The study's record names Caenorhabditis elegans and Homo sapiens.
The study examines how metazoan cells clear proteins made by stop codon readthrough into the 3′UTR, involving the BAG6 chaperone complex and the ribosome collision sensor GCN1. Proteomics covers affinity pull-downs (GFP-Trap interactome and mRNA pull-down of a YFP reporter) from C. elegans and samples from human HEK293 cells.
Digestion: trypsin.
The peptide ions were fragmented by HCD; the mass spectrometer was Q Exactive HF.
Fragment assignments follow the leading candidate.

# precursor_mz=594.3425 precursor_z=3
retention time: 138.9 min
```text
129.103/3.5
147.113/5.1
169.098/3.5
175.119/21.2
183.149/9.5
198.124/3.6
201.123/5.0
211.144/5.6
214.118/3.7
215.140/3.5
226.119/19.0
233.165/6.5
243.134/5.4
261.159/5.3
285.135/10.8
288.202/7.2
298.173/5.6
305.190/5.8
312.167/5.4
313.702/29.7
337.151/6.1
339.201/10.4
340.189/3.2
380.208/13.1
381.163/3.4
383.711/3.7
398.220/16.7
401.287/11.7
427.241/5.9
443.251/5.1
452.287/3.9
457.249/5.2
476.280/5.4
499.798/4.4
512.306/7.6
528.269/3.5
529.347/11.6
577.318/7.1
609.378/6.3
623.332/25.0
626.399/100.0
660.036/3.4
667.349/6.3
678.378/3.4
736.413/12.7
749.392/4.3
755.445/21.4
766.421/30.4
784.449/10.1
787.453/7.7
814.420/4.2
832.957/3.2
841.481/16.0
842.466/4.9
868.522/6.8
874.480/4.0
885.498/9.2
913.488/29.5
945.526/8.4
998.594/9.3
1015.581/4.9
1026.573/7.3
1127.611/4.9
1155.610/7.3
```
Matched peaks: 175.119 is y1; 288.202 is y2; 401.287 is y3; 529.347 is y4; 626.399 is y5; 313.702 is y5^2+; 755.445 is y6; 868.522 is y7; 1015.581 is y8; 784.449 is y13^2+; 841.481 is y14^2+; 214.118 is b2; 427.241 is b4; 766.421 is b7; 383.711 is b7^2+; 913.488 is b8; 457.249 is b8^2+; 1026.573 is b9; 1155.610 is b10; 609.378 is y5-17; 305.190 is y5-17^2+; 1127.611 is y9-17; 832.957 is y14-17^2+; 749.392 is b7-17; 885.498 is a8; 183.149 is internal PL-28; 198.124 is internal PQ-28; 211.144 is internal PL; 215.140 is internal LE-28; 226.119 is internal PQ; 233.165 is internal FL-28; 243.134 is internal LE; 261.159 is internal FL; 339.201 is internal PQI; 340.189 is internal PLE; 452.287 is internal PQIL
Interpretation: VNGRPLEFLEPQILR
ID confidence: confident, 99%
Alternative assignments: none found
Calculated monoisotopic mass: 1779.9996 Da
Error: +3.4 ppm
Matched intensity: 69%
Bond coverage: 11 of 14
Protein match: Small ribosomal subunit protein uS9 (rps-16, Q22054)
Organism: Caenorhabditis elegans
Measured neutral mass: 1780.006 Da